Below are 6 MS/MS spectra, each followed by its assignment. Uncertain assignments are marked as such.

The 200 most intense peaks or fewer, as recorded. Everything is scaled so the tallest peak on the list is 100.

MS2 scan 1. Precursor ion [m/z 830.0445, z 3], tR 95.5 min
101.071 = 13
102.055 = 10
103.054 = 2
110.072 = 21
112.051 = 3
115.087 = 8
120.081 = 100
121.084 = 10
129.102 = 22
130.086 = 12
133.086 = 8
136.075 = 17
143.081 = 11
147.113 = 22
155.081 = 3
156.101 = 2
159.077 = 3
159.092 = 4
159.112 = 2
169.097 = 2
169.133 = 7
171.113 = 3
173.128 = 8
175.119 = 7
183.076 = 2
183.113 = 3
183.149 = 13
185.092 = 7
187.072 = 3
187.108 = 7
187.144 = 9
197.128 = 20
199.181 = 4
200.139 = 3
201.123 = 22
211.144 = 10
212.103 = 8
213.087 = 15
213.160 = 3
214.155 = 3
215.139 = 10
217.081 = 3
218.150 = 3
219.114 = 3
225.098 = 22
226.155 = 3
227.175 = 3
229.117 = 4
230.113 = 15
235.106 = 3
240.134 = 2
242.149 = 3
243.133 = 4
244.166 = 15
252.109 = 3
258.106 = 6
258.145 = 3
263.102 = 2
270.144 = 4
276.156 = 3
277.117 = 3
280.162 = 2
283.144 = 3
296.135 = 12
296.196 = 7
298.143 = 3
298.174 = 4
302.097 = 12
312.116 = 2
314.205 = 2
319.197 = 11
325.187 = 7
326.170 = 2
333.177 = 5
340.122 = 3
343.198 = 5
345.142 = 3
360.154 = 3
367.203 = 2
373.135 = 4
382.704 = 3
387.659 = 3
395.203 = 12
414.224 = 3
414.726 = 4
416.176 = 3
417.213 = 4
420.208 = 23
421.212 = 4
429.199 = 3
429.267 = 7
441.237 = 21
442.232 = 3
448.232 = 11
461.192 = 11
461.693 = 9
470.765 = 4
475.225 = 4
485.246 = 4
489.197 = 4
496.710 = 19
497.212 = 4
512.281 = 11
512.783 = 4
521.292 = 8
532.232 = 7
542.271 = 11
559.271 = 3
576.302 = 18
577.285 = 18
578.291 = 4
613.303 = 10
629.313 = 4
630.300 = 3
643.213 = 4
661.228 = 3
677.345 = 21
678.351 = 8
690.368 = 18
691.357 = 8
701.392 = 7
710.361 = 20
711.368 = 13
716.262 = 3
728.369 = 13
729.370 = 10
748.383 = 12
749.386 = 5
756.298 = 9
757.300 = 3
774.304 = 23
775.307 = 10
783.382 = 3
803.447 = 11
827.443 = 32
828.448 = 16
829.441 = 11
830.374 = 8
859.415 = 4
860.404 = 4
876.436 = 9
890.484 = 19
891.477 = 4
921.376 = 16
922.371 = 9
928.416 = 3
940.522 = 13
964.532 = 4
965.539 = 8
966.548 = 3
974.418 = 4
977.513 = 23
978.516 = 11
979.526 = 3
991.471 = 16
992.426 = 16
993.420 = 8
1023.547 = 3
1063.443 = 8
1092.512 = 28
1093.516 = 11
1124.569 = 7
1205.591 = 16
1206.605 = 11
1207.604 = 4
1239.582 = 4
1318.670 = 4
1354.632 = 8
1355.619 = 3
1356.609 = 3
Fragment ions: 147.113 y1 +K | 218.150 y2 +A | 319.197 y3 +T | 448.232 y4 +E | 577.285 y5 +E | 690.368 y6 +L | 803.447 y7 +L | 890.484 y8 +S | 977.513 y9 +S | 1124.569 y10 +F | 1354.632 y12 +DD | 225.098 b2 +SH | 340.122 b3 +D | 661.228 b6 +M[Oxidation]SS | 774.304 b7 +L | 387.659 b7++ | 921.376 b8 +F | 461.192 b8++ | 992.426 b9 +A | 496.710 b9++ | 1063.443 b10 +A | 532.232 b10++ | 756.298 b14++ | 129.102 y1-H2O | 130.086 y1-NH3 | 200.139 y2-H2O | 201.123 y2-NH3 | 559.271 y5-H2O | 643.213 b6-H2O | 928.416 b9-CH4SO | 974.418 b9-H2O | 258.106 internal AAD | 296.196 internal SLL-H2O | 302.097 internal ADD | 314.205 internal SLL | 373.135 internal AADD | 102.055 immonium E | 110.072 immonium H | 120.081 immonium F | 121.084 immonium F 13C | 461.693 b8++ 13C | 497.212 b9++ 13C | 578.291 y5 13C | 775.307 b7 13C | 978.516 y9 13C | 979.526 y9 13C2 | 993.420 b9 13C
Best match: SHDM[Oxidation]SSLFAAADDFSSLLEETAK 99%
Formula: C106H162N26O41S; Calculated monoisotopic mass: 2487.1112 Da; Precursor mass error: +0.2 ppm; Order taken from the database: S1-H2, M4-S6

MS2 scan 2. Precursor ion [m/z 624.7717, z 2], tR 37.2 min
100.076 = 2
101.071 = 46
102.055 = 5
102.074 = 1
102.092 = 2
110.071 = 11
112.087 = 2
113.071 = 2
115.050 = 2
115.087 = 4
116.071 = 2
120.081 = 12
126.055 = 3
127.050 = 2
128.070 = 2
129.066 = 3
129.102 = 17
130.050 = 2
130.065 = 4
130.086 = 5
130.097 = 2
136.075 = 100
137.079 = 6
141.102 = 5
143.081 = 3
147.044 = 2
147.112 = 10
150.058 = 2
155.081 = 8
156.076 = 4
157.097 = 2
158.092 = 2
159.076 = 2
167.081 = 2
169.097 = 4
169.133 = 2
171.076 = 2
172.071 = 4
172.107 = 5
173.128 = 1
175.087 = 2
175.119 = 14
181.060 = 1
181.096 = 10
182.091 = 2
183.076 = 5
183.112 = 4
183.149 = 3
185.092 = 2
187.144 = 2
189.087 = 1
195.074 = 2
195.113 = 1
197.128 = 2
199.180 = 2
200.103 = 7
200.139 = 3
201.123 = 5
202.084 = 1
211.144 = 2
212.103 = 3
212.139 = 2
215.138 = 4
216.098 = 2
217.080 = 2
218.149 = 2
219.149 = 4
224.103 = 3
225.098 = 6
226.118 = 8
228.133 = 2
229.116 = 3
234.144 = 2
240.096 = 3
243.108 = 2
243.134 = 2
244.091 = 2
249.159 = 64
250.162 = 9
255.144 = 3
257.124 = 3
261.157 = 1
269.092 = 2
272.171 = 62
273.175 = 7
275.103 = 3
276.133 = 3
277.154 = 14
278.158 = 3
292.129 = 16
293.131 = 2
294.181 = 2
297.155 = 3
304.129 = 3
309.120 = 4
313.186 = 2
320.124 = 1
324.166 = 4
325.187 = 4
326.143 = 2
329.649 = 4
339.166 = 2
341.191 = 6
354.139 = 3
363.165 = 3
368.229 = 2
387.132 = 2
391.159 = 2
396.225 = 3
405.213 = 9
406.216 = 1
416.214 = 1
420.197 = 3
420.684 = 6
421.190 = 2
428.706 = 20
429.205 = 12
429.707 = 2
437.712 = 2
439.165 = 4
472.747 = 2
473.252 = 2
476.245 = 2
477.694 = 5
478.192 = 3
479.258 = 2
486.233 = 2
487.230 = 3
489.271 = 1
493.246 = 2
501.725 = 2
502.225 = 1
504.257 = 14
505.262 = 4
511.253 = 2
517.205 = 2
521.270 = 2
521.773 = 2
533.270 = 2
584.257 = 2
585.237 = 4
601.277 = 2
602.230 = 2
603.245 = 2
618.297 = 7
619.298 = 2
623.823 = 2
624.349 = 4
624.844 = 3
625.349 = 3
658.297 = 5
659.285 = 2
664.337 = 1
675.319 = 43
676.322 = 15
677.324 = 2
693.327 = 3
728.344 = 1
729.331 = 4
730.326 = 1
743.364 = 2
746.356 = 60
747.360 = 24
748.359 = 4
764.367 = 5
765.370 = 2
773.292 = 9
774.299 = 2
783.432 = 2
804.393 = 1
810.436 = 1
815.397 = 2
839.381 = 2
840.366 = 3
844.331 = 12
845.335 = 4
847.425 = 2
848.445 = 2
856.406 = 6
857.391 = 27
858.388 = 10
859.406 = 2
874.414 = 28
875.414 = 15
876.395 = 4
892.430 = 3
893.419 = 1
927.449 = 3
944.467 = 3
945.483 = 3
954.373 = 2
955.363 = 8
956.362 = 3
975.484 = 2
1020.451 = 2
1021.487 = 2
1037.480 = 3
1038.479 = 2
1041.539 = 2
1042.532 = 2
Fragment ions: 175.119 y1 +R | 272.171 y2 +P | 439.165 y3 +S[Phospho] | 602.230 y4 +Y | 773.292 y6 +GN | 844.331 y7 +A | 277.154 b2 +LY | 405.213 b3 +Q | 476.245 b4 +A | 533.270 b5 +G | 158.092 y1-NH3 | 255.144 y2-NH3 | 341.191 y3-H3PO4 | 504.257 y4-H3PO4 | 618.297 y5-H3PO4 | 675.319 y6-H3PO4 | 746.356 y7-H3PO4 | 874.414 y8-H3PO4 | 954.373 y8-H2O | 955.363 y8-NH3 | 437.712 y8-H3PO4++ | 477.694 y8-H2O++ | 1037.480 y9-H3PO4 | 249.159 a2 | 129.066 internal AG | 172.071 internal GN | 172.107 internal QA-CO | 200.103 internal QA | 243.108 internal AGN | 257.124 internal QAG | 292.129 internal YQ | 363.165 internal YQA | 101.071 immonium Q | 112.087 immonium R-NH3 | 136.075 immonium Y | 102.074 immonium Q 13C | 137.079 immonium Y 13C | 250.162 a2 13C | 273.175 y2 13C | 278.158 b2 13C | 293.131 internal YQ 13C | 406.216 b3 13C | 478.192 y8-H2O++ 13C | 505.262 y4-H3PO4 13C | 619.298 y5-H3PO4 13C | 676.322 y6-H3PO4 13C | 677.324 y6-H3PO4 13C2 | 747.360 y7-H3PO4 13C | 748.359 y7-H3PO4 13C2 | 774.299 y6 13C | 845.335 y7 13C | 875.414 y8-H3PO4 13C | 956.362 y8-NH3 13C | 1038.479 y9-H3PO4 13C
Best match: LYQAGNYS[Phospho]PR 99%
Formula: C52H78N15O19P; Calculated monoisotopic mass: 1247.5336 Da; Precursor mass error: -3.8 ppm; Order taken from the database: L1-Y2

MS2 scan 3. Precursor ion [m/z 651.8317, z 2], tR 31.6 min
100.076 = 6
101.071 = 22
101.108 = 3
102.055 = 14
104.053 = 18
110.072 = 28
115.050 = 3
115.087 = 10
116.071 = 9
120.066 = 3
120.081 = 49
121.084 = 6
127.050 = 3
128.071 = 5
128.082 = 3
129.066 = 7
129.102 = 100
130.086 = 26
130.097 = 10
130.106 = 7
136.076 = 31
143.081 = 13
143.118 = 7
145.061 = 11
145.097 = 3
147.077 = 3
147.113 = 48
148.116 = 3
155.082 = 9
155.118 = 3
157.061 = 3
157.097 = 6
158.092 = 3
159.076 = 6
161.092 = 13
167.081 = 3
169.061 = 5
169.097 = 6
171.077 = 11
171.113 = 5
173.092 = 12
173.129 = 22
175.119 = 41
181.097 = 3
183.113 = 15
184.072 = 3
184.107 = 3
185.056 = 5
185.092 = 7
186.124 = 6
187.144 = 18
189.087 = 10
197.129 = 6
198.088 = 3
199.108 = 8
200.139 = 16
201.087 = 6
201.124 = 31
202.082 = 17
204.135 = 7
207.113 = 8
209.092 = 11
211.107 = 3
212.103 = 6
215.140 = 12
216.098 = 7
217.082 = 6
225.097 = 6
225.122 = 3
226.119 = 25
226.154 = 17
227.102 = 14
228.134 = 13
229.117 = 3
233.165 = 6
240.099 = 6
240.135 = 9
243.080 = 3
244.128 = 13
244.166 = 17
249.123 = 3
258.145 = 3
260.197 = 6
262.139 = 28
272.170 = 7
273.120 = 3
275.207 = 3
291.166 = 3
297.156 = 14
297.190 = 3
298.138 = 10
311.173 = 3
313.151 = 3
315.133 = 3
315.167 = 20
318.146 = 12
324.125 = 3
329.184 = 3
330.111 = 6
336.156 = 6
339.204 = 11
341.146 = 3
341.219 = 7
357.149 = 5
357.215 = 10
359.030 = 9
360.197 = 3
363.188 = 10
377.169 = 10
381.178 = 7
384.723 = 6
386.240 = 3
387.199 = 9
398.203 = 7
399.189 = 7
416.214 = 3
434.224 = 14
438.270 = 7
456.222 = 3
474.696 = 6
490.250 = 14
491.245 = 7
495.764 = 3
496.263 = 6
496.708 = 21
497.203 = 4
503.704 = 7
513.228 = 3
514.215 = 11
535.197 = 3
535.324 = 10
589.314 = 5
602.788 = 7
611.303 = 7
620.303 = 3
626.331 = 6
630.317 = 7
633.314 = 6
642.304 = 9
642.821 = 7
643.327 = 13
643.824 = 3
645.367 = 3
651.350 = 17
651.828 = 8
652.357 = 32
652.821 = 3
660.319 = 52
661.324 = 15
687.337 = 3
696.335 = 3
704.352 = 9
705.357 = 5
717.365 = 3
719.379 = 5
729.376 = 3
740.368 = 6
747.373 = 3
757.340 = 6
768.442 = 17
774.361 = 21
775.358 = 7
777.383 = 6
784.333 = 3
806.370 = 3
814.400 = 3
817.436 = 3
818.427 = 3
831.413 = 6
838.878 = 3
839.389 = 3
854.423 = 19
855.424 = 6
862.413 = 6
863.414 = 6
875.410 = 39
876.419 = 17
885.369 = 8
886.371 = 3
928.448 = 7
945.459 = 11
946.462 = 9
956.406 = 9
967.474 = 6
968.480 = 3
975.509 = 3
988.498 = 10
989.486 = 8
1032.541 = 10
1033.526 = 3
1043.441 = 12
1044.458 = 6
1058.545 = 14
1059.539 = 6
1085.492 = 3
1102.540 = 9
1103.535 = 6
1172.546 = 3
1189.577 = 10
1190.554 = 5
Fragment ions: 147.113 y1 +K | 262.139 y2 +D | 363.188 y3 +T | 434.224 y4 +A | 660.319 y6 +PE | 774.361 y7 +N | 875.410 y8 +T | 988.498 y9 +L | 1102.540 y10 +N | 1189.577 y11 +S | 201.124 b2 +IS | 315.167 b3 +N | 129.102 y1-H2O | 130.086 y1-NH3 | 244.128 y2-H2O | 416.214 y4-H2O | 642.304 y6-H2O | 757.340 y7-NH3 | 1172.546 y11-NH3 | 183.113 b2-H2O | 297.156 b3-H2O | 298.138 b3-NH3 | 173.129 a2 | 642.821 prec-H2O++ | 651.828 prec++ | 311.173 internal NLT-H2O | 313.151 internal TNP | 329.184 internal NLT | 341.146 internal NPE | 399.189 internal PEAT | 514.215 internal PEATD | 101.108 immonium K | 102.055 immonium E | 130.106 y1-H2O 13C | 148.116 y1 13C | 661.324 y6 13C | 775.358 y7 13C | 876.419 y8 13C | 1103.535 y10 13C
Best match: ISNLTNPEATDK 99%
Formula: C54H91N15O22; Calculated monoisotopic mass: 1301.6463 Da; Precursor mass error: +1.9 ppm; Order taken from the database: P7-E8

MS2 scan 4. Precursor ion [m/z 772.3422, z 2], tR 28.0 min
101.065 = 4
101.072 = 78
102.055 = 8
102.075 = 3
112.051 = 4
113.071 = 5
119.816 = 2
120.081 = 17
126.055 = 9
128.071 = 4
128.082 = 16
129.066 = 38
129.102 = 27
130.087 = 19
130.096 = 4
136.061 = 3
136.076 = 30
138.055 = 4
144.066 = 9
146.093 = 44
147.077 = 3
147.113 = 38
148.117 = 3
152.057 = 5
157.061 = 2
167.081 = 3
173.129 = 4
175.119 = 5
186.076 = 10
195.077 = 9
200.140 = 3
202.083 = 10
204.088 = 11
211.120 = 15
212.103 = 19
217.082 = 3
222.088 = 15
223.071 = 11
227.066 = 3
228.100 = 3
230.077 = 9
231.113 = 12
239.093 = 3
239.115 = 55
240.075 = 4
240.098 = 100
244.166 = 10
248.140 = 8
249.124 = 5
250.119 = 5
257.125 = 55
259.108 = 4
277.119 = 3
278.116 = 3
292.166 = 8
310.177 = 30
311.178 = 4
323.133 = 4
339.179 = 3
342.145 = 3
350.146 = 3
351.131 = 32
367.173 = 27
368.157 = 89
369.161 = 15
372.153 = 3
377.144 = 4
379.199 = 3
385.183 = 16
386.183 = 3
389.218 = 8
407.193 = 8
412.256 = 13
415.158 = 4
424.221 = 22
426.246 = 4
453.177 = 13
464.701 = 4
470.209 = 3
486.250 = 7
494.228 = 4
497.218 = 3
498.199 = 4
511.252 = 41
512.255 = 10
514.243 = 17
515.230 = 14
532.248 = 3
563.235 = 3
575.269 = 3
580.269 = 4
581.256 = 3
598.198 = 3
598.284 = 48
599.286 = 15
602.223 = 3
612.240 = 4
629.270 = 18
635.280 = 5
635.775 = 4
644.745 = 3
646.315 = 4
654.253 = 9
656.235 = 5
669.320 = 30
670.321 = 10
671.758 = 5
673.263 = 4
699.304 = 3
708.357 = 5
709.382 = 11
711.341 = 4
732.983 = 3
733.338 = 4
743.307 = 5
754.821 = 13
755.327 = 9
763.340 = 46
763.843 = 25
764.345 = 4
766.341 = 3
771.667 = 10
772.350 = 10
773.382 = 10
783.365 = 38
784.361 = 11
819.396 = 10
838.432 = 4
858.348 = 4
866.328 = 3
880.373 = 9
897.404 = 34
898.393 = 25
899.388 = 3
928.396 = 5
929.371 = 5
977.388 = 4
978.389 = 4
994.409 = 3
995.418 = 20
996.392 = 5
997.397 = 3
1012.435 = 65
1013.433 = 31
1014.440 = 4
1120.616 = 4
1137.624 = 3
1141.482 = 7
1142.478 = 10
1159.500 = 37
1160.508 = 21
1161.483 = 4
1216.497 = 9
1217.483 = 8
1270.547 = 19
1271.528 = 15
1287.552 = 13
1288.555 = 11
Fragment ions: 147.113 y1 +K | 310.177 y2 +Y | 424.221 y3 +N | 511.252 y4 +S | 598.284 y5 +S | 669.320 y6 +A | 783.365 y7 +N | 898.393 y8 +N[Deamidated] | 1012.435 y9 +N | 1159.500 y10 +F | 1287.552 y11 +Q | 257.125 b2 +QQ | 385.183 b3 +Q | 532.248 b4 +F | 129.102 y1-H2O | 130.087 y1-NH3 | 292.166 y2-H2O | 407.193 y3-NH3 | 494.228 y4-NH3 | 580.269 y5-H2O | 581.256 y5-NH3 | 766.341 y7-NH3 | 880.373 y8-H2O | 1141.482 y10-H2O | 1142.478 y10-NH3 | 1270.547 y11-NH3 | 635.280 y11-H2O++ | 699.304 y12-H2O++ | 239.115 b2-H2O | 240.098 b2-NH3 | 367.173 b3-H2O | 368.157 b3-NH3 | 514.243 b4-H2O | 515.230 b4-NH3 | 629.270 b5-NH3 | 743.307 b6-H2O | 928.396 b8-H2O | 929.371 b8-NH3 | 1216.497 b11-H2O | 1217.483 b11-NH3 | 101.072 a1 | 763.340 prec-H2O++ | 202.083 internal SN | 230.077 internal NN[Deamidated] | 250.119 internal NY-CO | 278.116 internal NY | 377.144 internal FNN[Deamidated] | 415.158 internal NN[Deamidated]NA | 120.081 immonium F | 136.076 immonium Y | 102.075 a1 13C | 148.117 y1 13C | 311.178 y2 13C | 369.161 b3-NH3 13C | 386.183 b3 13C | 512.255 y4 13C | 599.286 y5 13C | 670.321 y6 13C | 763.843 prec-H2O++ 13C | 764.345 prec-H2O++ 13C2 | 1013.433 y9 13C | 1014.440 y9 13C2 | 1160.508 y10 13C | 1288.555 y11 13C
Best match: QQQFNN[Deamidated]NASSNYK 65% or QQQFN[Deamidated]NNASSNYK 30%

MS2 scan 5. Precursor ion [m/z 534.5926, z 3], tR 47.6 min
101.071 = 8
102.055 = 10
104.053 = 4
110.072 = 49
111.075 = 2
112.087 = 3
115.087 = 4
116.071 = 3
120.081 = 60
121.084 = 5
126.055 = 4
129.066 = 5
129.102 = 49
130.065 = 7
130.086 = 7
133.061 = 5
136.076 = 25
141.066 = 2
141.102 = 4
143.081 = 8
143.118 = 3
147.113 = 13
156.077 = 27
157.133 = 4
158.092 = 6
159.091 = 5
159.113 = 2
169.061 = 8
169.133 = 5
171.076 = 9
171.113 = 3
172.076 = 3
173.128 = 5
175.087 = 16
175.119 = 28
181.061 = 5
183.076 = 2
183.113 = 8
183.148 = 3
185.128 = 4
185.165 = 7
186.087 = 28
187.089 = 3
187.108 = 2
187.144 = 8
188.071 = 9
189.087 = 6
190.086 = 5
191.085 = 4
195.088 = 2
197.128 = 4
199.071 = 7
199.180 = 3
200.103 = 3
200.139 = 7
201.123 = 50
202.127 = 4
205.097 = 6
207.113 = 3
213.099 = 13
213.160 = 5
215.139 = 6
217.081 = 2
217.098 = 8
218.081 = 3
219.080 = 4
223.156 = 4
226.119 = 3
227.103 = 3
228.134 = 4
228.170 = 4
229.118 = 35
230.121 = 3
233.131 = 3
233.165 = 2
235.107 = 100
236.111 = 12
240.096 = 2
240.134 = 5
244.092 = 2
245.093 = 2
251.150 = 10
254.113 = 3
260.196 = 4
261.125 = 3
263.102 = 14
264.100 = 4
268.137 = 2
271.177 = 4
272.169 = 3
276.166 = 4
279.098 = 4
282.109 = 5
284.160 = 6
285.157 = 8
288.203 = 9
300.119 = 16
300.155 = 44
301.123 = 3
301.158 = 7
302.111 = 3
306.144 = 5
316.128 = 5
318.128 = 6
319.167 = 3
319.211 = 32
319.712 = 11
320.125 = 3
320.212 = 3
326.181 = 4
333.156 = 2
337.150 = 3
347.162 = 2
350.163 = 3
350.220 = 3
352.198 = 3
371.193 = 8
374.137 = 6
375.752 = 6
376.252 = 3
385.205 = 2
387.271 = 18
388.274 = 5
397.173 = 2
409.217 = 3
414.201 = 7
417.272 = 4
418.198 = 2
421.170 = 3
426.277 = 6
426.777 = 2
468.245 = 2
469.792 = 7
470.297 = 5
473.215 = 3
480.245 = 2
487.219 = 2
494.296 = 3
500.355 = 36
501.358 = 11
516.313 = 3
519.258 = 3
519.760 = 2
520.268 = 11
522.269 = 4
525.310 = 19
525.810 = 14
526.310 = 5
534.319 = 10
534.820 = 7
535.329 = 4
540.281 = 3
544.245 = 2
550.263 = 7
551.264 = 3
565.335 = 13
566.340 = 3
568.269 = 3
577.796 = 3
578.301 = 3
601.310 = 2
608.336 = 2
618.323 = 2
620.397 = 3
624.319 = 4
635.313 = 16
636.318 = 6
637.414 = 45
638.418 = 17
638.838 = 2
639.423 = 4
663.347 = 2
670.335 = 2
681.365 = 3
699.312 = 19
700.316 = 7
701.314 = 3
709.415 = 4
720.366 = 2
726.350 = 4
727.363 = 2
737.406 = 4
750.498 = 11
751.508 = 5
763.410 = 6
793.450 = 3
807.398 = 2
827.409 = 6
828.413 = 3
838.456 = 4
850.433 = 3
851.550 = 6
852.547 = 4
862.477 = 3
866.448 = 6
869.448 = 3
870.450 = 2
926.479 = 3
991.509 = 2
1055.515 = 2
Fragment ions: 156.077 y1 +H | 213.099 y2 +G | 326.181 y3 +I | 473.215 y4 +M[Oxidation] | 699.312 y6 +PE | 350.163 y6++ | 827.409 y7 +K | 414.201 y7++ | 926.479 y8 +V | 1055.515 y9 +E | 577.796 y10++ +V | 670.335 y12++ +GQ | 263.102 b2 +DF | 320.125 b3 +G | 195.088 y2-H2O | 409.217 y4-CH4SO | 635.313 y6-CH4SO | 763.410 y7-CH4SO | 862.477 y8-CH4SO | 519.258 y9-H2O++ | 302.111 b3-H2O | 235.107 a2 | 285.157 internal GQV | 333.156 internal FGQ | 374.137 internal PEM[Oxidation] | 487.219 internal PEM[Oxidation]I | 544.245 internal PEM[Oxidation]IG | 101.071 immonium Q | 102.055 immonium E | 104.053 immonium M | 110.072 immonium H | 120.081 immonium F | 111.075 immonium H 13C | 121.084 immonium F 13C | 236.111 a2 13C | 519.760 y9-H2O++ 13C | 578.301 y10++ 13C | 636.318 y6-CH4SO 13C | 700.316 y6 13C | 701.314 y6 13C2 | 828.413 y7 13C
Best match: DFGQVEVKPEM[Oxidation]IGH 50%

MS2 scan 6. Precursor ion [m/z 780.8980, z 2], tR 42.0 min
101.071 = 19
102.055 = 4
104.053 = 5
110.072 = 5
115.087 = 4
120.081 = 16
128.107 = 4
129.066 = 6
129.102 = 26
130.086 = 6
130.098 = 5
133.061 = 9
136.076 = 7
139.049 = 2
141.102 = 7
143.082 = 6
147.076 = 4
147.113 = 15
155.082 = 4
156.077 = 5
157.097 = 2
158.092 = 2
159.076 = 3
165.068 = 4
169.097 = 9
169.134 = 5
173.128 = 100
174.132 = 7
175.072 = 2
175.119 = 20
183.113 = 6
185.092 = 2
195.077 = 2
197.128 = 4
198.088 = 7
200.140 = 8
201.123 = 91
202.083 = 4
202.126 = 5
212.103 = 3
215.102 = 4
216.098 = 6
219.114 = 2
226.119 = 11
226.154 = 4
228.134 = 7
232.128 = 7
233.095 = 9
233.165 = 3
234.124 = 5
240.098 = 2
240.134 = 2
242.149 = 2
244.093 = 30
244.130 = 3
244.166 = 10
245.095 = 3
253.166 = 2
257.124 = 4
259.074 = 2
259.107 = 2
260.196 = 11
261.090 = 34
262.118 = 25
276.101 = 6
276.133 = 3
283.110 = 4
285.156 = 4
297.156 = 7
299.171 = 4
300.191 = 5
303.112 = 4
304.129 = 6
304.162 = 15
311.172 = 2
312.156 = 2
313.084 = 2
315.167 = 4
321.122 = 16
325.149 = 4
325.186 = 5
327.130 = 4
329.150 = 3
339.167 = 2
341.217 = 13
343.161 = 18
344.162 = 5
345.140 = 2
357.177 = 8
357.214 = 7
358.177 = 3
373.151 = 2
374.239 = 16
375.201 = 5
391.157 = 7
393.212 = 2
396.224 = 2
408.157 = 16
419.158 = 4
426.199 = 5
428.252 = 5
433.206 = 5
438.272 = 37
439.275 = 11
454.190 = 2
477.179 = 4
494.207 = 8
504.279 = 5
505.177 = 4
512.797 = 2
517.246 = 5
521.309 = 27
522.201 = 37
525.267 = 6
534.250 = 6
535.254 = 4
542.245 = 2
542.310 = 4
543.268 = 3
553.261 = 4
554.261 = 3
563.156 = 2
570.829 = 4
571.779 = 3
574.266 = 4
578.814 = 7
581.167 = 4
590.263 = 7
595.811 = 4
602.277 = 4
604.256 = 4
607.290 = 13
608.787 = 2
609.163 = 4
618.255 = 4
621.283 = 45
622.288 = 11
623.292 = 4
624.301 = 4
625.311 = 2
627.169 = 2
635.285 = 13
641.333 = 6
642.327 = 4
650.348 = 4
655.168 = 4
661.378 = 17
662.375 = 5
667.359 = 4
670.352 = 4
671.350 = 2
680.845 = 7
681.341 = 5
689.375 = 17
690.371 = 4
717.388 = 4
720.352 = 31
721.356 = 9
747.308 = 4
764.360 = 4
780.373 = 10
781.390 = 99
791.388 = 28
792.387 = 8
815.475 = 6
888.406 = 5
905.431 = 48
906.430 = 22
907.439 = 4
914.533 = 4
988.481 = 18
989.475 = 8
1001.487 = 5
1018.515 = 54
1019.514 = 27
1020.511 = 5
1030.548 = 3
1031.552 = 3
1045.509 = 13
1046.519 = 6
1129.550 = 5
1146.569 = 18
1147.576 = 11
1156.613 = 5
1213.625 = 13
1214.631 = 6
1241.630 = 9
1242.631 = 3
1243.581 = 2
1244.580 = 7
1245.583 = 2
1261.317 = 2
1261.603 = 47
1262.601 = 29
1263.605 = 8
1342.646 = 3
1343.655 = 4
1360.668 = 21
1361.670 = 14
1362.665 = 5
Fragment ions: 175.119 y1 +R | 304.162 y2 +E | 433.206 y3 +E | 534.250 y4 +T | 621.283 y5 +S | 720.352 y6 +V | 791.388 y7 +A | 905.431 y8 +N | 1018.515 y9 +L | 1146.569 y10 +Q | 1261.603 y11 +N[Deamidated] | 1360.668 y12 +V | 680.845 y12++ | 201.123 b2 +TV | 300.191 b3 +V | 158.092 y1-NH3 | 604.256 y5-NH3 | 888.406 y8-NH3 | 1001.487 y9-NH3 | 1129.550 y10-NH3 | 1243.581 y11-H2O | 1244.580 y11-NH3 | 183.113 b2-H2O | 525.267 b5-H2O | 173.128 a2 | 200.140 internal LN-CO | 215.102 internal VN[Deamidated] | 216.098 internal N[Deamidated]Q-CO | 228.134 internal LN | 242.149 internal QL | 244.093 internal N[Deamidated]Q | 285.156 internal NAV | 299.171 internal LNA | 343.161 internal VN[Deamidated]Q | 357.177 internal N[Deamidated]QL | 101.071 immonium Q | 102.055 immonium E | 174.132 a2 13C | 202.126 b2 13C | 245.095 internal N[Deamidated]Q 13C | 344.162 internal VN[Deamidated]Q 13C | 358.177 internal N[Deamidated]QL 13C | 535.254 y4 13C | 622.288 y5 13C | 623.292 y5 13C2 | 681.341 y12++ 13C | 721.356 y6 13C | 792.387 y7 13C | 906.430 y8 13C | 907.439 y8 13C2 | 1019.514 y9 13C | 1020.511 y9 13C2 | 1147.576 y10 13C | 1245.583 y11-NH3 13C | 1262.601 y11 13C | 1263.605 y11 13C2 | 1361.670 y12 13C | 1362.665 y12 13C2
Best match: TVVN[Deamidated]QLNAVSTEER 99%
Formula: C64H109N19O26; Calculated monoisotopic mass: 1559.7791 Da; Precursor mass error: +1.5 ppm; Order taken from the database: T1-V2

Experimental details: Material from Drosophila melanogaster was analysed. Digested with trypsin. Fragment spectra were generated by HCD and measured on Q Exactive.